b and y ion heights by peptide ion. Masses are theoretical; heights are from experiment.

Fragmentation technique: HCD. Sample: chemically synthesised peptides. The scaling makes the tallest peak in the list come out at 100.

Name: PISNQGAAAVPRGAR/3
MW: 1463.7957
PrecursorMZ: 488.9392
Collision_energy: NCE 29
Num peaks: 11
175.119 3 y1
211.144 9 b2
298.176 3 b3
399.241 2 y8^2
434.759 2 y9^2
463.270 14 y10^2
527.299 11 y11^2
556.331 1 y5
584.321 11 y12^2
627.837 100 y13^2
684.379 24 y14^2

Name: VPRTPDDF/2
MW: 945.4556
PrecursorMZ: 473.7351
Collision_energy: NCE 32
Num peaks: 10
166.086 59 y1
281.113 21 y2
353.230 3 b3
424.201 23 y7^2
454.277 6 b4
493.193 4 y4
666.357 30 b6
750.342 17 y6
781.384 62 b7
847.394 100 y7

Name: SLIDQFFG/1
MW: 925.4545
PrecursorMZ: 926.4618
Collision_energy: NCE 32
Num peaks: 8
201.123 100 b2
223.108 21 y2
314.207 45 b3
370.176 17 y3
429.234 44 b4
498.235 8 y4
557.293 29 b5
704.361 37 b6

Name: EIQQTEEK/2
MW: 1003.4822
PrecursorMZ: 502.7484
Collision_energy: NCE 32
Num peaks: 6
147.113 24 y1
276.155 61 y2
405.198 42 y3
506.246 96 y4
634.304 84 y5
762.363 100 y6

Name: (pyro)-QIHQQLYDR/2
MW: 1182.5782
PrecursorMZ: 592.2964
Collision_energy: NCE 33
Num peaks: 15
175.119 87 y1
225.123 2 b2
290.146 14 y2
362.182 89 b3
453.209 32 y3
480.238 70 y7^2
490.241 37 b4
566.293 46 y4
618.299 30 b5
694.352 71 y5
731.383 13 b6
822.410 100 y6
894.447 3 b7
959.469 6 y7
1009.474 6 b8

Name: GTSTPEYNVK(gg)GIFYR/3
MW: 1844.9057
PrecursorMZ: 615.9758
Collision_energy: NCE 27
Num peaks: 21
159.076 11 b2
175.119 3 y1
338.182 4 y2
347.156 1 b4
449.251 13 y6^2
485.251 15 y3
498.785 5 y7^2
555.806 2 y8^2
598.335 5 y4
637.338 5 y9^2
655.356 42 y5
701.859 2 y10^2
750.386 100 y11^2
800.910 11 y12^2
844.426 8 y13^2
897.494 17 y6
996.562 4 y7
1110.605 6 y8
1273.669 6 y9
1402.711 1 y10
1499.764 1 y11

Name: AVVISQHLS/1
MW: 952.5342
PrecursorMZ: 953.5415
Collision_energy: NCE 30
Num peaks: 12
171.113 19 b2
270.181 69 b3
356.193 93 y3
383.265 31 b4
470.297 18 b5
484.251 14 y4
571.283 44 y5
598.356 15 b6
684.367 22 y6
735.415 100 b7
783.436 11 y7
848.499 59 b8

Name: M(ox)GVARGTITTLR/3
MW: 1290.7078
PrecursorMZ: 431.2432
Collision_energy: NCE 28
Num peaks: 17
175.119 12 y1
205.064 8 b2
245.653 8 y4^2
288.203 8 y2
302.195 2 y5^2
304.133 8 b3
345.174 6 b7^2
389.251 25 y3
459.280 4 y8^2
490.298 67 y4
494.799 82 y9^2
544.333 35 y10^2
572.844 100 y11^2
603.382 10 y5
689.340 6 b7
761.452 6 y7
802.424 4 b8

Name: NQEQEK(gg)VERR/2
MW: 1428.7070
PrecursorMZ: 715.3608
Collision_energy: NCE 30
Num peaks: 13
175.119 86 y1
243.109 46 b2
331.220 100 y2
372.151 18 b3
401.238 19 y5^2
529.789 65 y7^2
594.310 27 y8^2
629.253 18 b5
658.339 41 y9^2
801.469 30 y5
970.459 16 b7
1099.501 36 b8
1255.603 50 b9

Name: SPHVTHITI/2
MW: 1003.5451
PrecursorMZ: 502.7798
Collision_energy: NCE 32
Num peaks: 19
132.102 15 y1
185.092 21 b2
233.150 100 y2
242.150 5 y4^2
322.151 19 b3
330.167 45 b6^2
346.234 3 y3
386.709 14 b7^2
410.737 29 y7^2
421.219 12 b4
437.233 20 b8^2
459.264 9 y8^2
483.293 6 y4
522.267 10 b5
584.340 9 y5
659.326 72 b6
683.409 8 y6
772.410 14 b7
820.468 14 y7

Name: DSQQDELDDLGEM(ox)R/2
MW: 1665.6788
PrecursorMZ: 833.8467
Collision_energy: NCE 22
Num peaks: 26
175.119 9 y1
203.066 5 b2
322.154 20 y2
331.125 17 b3
451.197 14 y3
459.183 29 b4
508.218 100 y4
574.210 23 b5
621.302 29 y5
668.788 18 y11^2
703.253 28 b6
732.817 33 y12^2
736.329 39 y6
776.333 7 y13^2
816.337 42 b7
851.356 90 y7
931.364 12 b8
964.440 64 y8
1046.391 12 b9
1093.483 37 y9
1159.475 20 b10
1208.510 74 y10
1216.496 4 b11
1336.568 34 y11
1345.539 4 b12
1492.574 2 b13